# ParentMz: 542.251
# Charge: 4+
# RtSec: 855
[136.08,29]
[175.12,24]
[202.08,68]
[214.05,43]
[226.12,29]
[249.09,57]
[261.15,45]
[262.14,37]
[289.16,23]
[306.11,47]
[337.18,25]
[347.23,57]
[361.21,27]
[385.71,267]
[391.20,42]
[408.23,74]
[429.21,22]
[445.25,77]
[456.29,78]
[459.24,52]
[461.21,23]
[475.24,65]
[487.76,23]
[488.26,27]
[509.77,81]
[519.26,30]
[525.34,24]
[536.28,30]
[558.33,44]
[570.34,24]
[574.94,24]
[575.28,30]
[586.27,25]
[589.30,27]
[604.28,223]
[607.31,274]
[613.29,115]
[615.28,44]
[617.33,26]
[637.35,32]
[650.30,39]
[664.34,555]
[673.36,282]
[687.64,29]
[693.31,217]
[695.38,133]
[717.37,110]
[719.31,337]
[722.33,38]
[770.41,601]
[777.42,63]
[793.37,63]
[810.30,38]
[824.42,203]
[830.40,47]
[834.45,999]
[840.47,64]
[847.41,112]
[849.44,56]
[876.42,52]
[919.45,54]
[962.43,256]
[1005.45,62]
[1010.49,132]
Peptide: AQEDVDRVYQDKDEWNR [0.99]
Chemical formula: C91H136N28O34 | Monoisotopic mass: 2164.9774 Da | Intensity explained: 18% | Precursor neutral mass: 2164.975 Da | Order not shown by the fragments: A1-E3, V5-Q10
Peak identities:
175.12: y1
289.16: y2
475.24: y3
604.28: y4
719.31: y5
847.41: y6
962.43: y7
574.94: y13 3+
613.29: y14 3+
586.27: y4-H2O
136.08: immonium Y

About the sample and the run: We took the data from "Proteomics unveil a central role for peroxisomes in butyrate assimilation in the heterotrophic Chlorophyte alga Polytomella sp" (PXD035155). Species: Polytomella sp. SAG 198.80. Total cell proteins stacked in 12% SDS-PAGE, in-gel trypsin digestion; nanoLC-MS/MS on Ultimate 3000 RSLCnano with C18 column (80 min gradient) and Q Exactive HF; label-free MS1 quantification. The proteins were cleaved with trypsin. MS/MS acquired on Q Exactive HF.